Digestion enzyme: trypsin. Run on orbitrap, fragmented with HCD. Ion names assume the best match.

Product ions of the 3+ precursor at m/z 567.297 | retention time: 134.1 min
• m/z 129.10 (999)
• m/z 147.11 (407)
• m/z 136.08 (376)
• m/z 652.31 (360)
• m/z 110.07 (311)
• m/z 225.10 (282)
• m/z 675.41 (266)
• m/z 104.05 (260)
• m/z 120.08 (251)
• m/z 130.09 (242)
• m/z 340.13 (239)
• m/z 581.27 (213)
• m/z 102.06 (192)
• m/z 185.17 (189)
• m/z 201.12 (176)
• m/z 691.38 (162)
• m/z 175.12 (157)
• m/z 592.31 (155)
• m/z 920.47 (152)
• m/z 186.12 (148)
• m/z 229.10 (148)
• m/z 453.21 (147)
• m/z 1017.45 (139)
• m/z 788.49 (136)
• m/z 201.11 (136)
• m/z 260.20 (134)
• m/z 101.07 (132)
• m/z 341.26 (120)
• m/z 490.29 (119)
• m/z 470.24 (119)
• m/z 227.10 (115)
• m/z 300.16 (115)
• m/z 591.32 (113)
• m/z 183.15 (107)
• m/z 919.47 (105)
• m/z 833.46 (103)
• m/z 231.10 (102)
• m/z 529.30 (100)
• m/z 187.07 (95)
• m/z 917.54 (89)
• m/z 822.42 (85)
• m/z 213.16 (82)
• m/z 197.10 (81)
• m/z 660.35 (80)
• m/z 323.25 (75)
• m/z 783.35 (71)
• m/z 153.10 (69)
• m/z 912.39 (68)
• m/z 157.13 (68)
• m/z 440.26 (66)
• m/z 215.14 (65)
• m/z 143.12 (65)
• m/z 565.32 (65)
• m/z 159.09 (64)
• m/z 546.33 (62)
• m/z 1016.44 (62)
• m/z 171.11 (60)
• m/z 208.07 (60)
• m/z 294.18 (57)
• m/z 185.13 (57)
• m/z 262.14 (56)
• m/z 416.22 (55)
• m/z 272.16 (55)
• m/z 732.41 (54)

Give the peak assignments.
147.11,y(1) +K
260.20,y(2) +L
490.29,y(4) +TE
675.41,y(6) +GK
788.49,y(7) +I
917.54,y(8) +E
225.10,b(2) +SH
340.13,b(3) +D
453.21,b(4) +L
581.27,b(5) +Q
652.31,b(6) +A
783.35,b(7) +M
912.39,b(8) +E
129.10,y(1)-H2O
130.09,y(1)-NH3
197.10,a(2)
300.16,int(EIG)
416.22,int(GKTE)
101.07,Imm-Q
102.06,Imm-E
104.05,Imm-M
110.07,Imm-H

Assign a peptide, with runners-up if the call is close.
SHDLQAMEIGKTELK
Probability correct: 0.99

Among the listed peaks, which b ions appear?
b2, b3, b4, b5, b6, b7 and b8.

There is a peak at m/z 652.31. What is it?
The ion b(6) accounts for m/z 652.31: the first 6 residues (SHDLQA), charge 1+.

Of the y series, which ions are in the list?
y1, y2, y4, y6, y7 and y8.